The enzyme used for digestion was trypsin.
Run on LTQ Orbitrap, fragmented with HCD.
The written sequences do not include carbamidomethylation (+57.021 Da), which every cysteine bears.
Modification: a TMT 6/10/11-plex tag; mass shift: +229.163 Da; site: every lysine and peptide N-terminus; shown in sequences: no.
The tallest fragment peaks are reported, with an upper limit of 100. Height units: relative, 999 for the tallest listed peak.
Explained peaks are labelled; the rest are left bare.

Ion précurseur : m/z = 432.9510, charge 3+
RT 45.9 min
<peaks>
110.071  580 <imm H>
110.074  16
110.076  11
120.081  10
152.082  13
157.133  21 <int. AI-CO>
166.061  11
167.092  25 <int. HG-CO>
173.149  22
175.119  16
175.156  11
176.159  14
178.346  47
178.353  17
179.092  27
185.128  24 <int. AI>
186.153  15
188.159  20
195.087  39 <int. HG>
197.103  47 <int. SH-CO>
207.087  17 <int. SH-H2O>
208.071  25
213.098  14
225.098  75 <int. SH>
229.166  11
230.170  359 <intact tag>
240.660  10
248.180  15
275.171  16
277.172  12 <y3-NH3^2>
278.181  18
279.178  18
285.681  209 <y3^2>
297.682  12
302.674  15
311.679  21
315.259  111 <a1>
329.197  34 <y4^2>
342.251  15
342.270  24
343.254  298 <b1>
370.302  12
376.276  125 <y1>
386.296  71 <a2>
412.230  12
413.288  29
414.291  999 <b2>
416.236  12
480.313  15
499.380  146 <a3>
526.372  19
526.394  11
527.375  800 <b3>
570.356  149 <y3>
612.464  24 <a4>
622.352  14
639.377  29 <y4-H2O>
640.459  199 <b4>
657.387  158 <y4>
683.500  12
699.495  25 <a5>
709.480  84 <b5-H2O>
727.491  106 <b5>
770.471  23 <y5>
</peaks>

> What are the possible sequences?
1) IAIISHGK: 99%

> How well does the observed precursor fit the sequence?
Theoretical m/z = 432.9516, thus error = -1.5 ppm.

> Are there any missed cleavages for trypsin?
Zero missed sites.

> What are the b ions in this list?
b1, b2, b3, b4 and b5.